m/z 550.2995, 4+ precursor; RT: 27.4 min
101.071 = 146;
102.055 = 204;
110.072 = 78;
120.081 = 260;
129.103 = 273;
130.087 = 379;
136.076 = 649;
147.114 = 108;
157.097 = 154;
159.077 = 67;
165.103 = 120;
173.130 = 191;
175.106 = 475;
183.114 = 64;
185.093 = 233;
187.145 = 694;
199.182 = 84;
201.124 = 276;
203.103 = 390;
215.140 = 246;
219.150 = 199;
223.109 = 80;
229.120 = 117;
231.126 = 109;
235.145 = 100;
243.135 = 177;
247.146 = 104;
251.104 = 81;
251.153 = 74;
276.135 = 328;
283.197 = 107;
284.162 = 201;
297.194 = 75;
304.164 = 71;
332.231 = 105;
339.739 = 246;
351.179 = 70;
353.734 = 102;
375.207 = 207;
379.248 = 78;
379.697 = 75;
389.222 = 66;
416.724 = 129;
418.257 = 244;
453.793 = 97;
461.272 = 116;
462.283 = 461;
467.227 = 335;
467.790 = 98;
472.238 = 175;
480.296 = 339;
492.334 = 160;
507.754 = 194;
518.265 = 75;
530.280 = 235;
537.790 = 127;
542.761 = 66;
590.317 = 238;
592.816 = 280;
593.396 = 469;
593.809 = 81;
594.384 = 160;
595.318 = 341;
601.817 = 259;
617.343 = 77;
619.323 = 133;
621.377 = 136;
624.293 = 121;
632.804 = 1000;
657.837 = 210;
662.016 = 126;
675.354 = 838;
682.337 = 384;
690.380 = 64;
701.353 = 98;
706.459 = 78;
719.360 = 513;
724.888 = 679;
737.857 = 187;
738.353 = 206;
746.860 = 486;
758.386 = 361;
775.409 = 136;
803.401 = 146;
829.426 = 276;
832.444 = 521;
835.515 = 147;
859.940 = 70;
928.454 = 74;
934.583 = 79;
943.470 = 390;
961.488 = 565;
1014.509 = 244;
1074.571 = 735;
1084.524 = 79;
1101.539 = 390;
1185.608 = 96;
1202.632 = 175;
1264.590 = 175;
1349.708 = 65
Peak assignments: 632.804 y10^2; 675.354 b17^3; 187.145 a2; 136.076 Y immonium; 746.860 y12^2; 462.283 b4-H2O; 1101.539 y9; 943.470 y7; 682.337 y11^2; 758.386 y5; 595.318 y4; 480.296 b4; 467.227 y3; 201.124 int(EV-CO); 829.426 y6; 215.140 b2; 418.257 b7^2; 1014.509 y8; 738.353 y12-NH3^2; 102.055 E immonium; 507.754 y8^2; 737.857 y12-H2O^2; 243.135 int(IE); 472.238 y7^2; 1264.590 y10; 492.334 int(IKHI); 835.515 b7; 803.401 y13^2; 619.323 y15^3; 662.016 y16^3; 624.293 y10-NH3^2; 229.120 int(EV); 353.734 b6^2; 467.790 b8^2; 251.104 int(YS); 223.109 int(YS-CO); 1084.524 y9-NH3; 934.583 b8; 110.072 H immonium; 379.248 int(IKH); 706.459 b6; 297.194 b5^2; 379.697 y5^2; 928.454 y15^2; 251.153 int(HI); 304.164 y2; 859.940 y14^2; 159.077 int(SA); 542.761 y9-NH3^2
Match: TIKHIIEVYSANAYKYER
Assignment confidence: very strong
Calculated monoisotopic mass: 2197.1532 Da | Precursor mass error: +7.2 ppm | Explained intensity: 51% | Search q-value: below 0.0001 | Precursor neutral mass: 2197.169 Da
Apparently also in the isolation window: TTVFQLEIEEEGKK [z=3] - 147.114 y1; 203.103 b2; 332.231 y3; 461.272 y4; 590.317 y5; 719.360 y6; 832.444 y7; 961.488 y8; 1074.571 y9; 1202.632 y10; 1349.708 y11

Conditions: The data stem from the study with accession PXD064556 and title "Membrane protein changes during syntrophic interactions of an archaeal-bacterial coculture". The study's record names Nitratidesulfovibrio vulgaris str. Hildenborough and Methanococcus maripaludis S2. Experimental condition: material: whole cells; medium: CCMA medium, anaerobic, 37 °C; time: stationary phase. Peptides were generated by digestion with trypsin. Acquired on Orbitrap Exploris 480 with HCD.